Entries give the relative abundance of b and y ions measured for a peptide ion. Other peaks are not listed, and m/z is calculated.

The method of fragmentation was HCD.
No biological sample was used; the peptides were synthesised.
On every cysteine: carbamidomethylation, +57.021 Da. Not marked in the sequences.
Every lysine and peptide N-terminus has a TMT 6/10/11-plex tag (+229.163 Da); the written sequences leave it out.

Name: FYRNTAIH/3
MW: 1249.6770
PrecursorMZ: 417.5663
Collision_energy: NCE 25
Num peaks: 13
156.077 999 y1
269.161 40 y2
340.198 20 y3
348.705 50 b3^2+
377.239 40 b1
405.727 30 b4^2+
441.246 20 y4
456.250 90 b5^2+
491.769 549 b6^2+
540.302 30 b2
548.311 779 b7^2+
555.289 20 y5
982.531 60 b6

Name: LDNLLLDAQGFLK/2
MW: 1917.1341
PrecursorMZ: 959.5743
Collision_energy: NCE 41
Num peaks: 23
343.254 310 b1
376.276 809 y1
458.281 999 b2
489.360 370 y2
572.324 939 b3
636.428 150 y3
685.408 799 b4
693.450 390 y4
798.492 619 b5
821.508 110 y5
892.545 400 y6
911.576 200 b6
1007.572 210 y7
1026.603 569 b7
1097.640 130 b8
1120.656 150 y8
1225.699 60 b9
1233.740 80 y9
1282.720 60 b10
1346.824 20 y10
1429.789 40 b11
1460.867 20 y11
1575.894 10 y12

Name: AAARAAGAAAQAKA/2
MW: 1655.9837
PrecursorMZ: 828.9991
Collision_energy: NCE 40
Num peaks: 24
301.207 659 b1
372.244 450 b2
443.282 470 b3
447.313 999 y2
470.780 150 b9^2+
518.350 779 y3
570.328 210 b11^2+
599.383 609 b4
646.409 480 y4
670.420 140 b5
678.899 110 y13^2+
717.446 360 y5
784.475 929 b13^2+
788.483 300 y6
798.478 110 b7
859.520 120 y7
869.515 140 b8
916.541 470 y8
940.553 130 b9
987.578 310 y9
1011.590 290 b10
1058.616 430 y10
1139.648 290 b11
1210.685 310 b12

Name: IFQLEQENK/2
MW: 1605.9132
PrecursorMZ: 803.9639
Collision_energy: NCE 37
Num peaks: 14
343.254 889 b1
376.276 350 y1
490.323 999 b2
618.381 819 b3
619.361 400 y3
731.465 330 b4
747.420 400 y4
860.508 410 b5
876.462 400 y5
988.567 220 b6
989.547 400 y6
1117.609 330 b7
1231.652 90 b8
1264.673 410 y8

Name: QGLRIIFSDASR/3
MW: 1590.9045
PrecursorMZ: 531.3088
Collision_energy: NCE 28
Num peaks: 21
120.081 59 immonium F
175.119 200 y1
333.188 705 y3
342.721 294 b4^2+
358.229 35 b1
399.263 35 b5^2+
415.250 35 b2
448.215 35 y4
455.805 47 b6^2+
528.334 59 b3
529.340 47 b7^2+
532.796 59 y9^2+
535.247 118 y5
572.856 47 b8^2+
589.338 24 y10^2+
630.369 999 b9^2+
665.888 118 b10^2+
682.315 165 y6
709.404 129 b11^2+
795.400 59 y7
908.484 59 y8

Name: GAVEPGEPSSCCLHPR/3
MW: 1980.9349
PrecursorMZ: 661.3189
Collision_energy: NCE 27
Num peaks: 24
175.119 100 y1
205.119 10 y3^2+
272.172 410 y2
287.192 20 b1
358.229 120 b2
409.231 150 y3
421.692 30 y6^2+
457.297 320 b3
465.208 60 y7^2+
508.724 50 y8^2+
522.315 60 y4
557.250 470 y9^2+
586.340 999 b4
682.345 110 y5
698.808 60 y12^2+
740.414 310 b6
855.893 10 b14^2+
869.457 619 b7
929.408 240 y7
1016.440 290 y8
1113.493 669 y9
1299.557 40 y11
1396.610 20 y12
1573.719 10 b13

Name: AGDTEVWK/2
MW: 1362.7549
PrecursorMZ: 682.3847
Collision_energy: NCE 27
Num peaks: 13
301.207 210 b1
358.229 50 b2
376.276 290 y1
473.256 999 b3
562.355 280 y2
574.303 60 b4
661.423 180 y3
703.346 220 b5
790.466 50 y4
802.414 170 b6
891.514 380 y5
988.494 70 b7
1063.562 70 y7

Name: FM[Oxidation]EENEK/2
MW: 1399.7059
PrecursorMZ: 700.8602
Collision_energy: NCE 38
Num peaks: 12
376.276 999 y1
377.239 919 b1
505.318 310 y2
524.274 70 b2
619.361 529 y3
653.317 70 b3
748.404 350 y4
782.359 60 b4
877.446 280 y5
896.402 40 b5
1024.482 70 y6
1025.445 70 b6

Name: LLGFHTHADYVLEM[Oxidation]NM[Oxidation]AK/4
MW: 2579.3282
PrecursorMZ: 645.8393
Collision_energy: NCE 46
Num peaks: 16
343.254 290 b1
376.276 969 y1
399.247 90 b5^2+
407.891 110 b9^3+
447.313 579 y2
449.771 70 b6^2+
456.338 130 b2
513.360 250 b3
518.300 140 b7^2+
553.819 150 b8^2+
611.333 999 b9^2+
660.428 340 b4
692.864 250 b10^2+
742.398 70 b11^2+
797.487 180 b5
898.535 120 b6

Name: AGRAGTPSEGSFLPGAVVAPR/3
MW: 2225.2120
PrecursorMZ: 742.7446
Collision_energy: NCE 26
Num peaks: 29
120.081 20 immonium F
175.119 20 y1
257.669 10 b3^2+
272.172 30 y2
343.209 30 y3
358.229 10 b2
372.222 40 b6^2+
383.732 220 y8^2+
440.274 60 y9^2+
442.277 40 y4
464.264 20 b8^2+
528.785 170 b9^2+
541.346 20 y5
557.296 30 b10^2+
600.812 80 b11^2+
612.383 20 y6
669.404 60 y7
674.346 360 b12^2+
730.888 999 b13^2+
766.457 579 y8
779.415 30 b14^2+
807.925 30 b15^2+
843.444 50 b16^2+
879.541 50 y9
892.978 40 b17^2+
942.512 40 b18^2+
978.031 50 b19^2+
1170.663 40 y12
1460.770 30 b13

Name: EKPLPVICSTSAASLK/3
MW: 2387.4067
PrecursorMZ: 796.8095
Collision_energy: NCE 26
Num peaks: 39
358.739 90 b2^2+
359.213 50 b1
376.276 519 y1
453.777 30 y7^2+
463.807 450 b4^2+
489.360 320 y2
497.293 20 y8^2+
512.334 100 b5^2+
561.868 889 b6^2+
576.392 799 y3
577.308 50 y9^2+
618.410 999 b7^2+
633.850 30 y10^2+
647.429 859 y4
698.425 699 b8^2+
716.471 100 b2
718.466 599 y5
731.910 110 y12^2+
741.941 460 b9^2+
788.453 80 y13^2+
792.465 519 b10^2+
805.498 569 y6
835.981 539 b11^2+
836.979 100 y14^2+
871.500 569 b12^2+
906.546 310 y7
907.018 589 b13^2+
926.608 180 b4
950.534 210 b14^2+
993.578 350 y8
1007.076 70 b15^2+
1015.608 50 y15^2+
1122.729 160 b6
1153.608 380 y9
1235.813 160 b7
1266.693 190 y10
1395.843 40 b8
1462.814 80 y12
1482.875 20 b9